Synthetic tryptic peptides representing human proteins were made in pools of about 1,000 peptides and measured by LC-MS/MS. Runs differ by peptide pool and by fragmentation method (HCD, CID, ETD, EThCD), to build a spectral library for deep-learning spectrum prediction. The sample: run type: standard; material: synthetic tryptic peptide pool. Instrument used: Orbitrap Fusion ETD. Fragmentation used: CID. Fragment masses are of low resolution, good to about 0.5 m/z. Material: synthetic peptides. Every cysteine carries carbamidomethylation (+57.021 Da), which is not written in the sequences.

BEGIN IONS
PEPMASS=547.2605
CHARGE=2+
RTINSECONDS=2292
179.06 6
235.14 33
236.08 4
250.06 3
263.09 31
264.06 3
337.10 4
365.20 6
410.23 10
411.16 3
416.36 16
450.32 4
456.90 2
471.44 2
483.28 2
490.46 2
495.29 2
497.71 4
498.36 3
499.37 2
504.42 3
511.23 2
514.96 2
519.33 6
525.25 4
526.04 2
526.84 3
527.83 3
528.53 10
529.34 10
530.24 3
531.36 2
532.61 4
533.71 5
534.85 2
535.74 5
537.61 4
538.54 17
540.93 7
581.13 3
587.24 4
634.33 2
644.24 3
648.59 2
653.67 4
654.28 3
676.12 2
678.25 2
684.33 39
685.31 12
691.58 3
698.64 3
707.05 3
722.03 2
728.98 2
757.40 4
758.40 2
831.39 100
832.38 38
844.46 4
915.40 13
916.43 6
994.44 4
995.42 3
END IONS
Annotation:
179.06	y_1 +C
250.06	y_2 +A
337.10	y_3 +S
450.32	y_4 +L
587.24	y_5 +H
684.33	y_6 +P
831.39	y_7 +F
416.36	y_7²⁺
994.44	y_8 +Y
497.71	y_8²⁺
263.09	b_2 +VY
410.23	b_3 +F
644.24	b_5 +PH
757.40	b_6 +L
844.46	b_7 +S
915.40	b_8 +A
235.14	a_2
538.54	precursor-H2O²⁺
411.16	b_3 isotope
685.31	y_6 isotope
758.40	b_6 isotope
832.38	y_7 isotope
916.43	b_8 isotope
995.42	y_8 isotope
Best hit: VYFPHLSAC
Posterior probability: 0.99
Precursor mass error: +0.2 ppm | Share of listed intensity explained: 73% | Backbone bonds with an ion: 8 of 8 | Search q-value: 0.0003 | Precursor neutral mass: 1092.506 Da | Specificity: one end was not made by the enzyme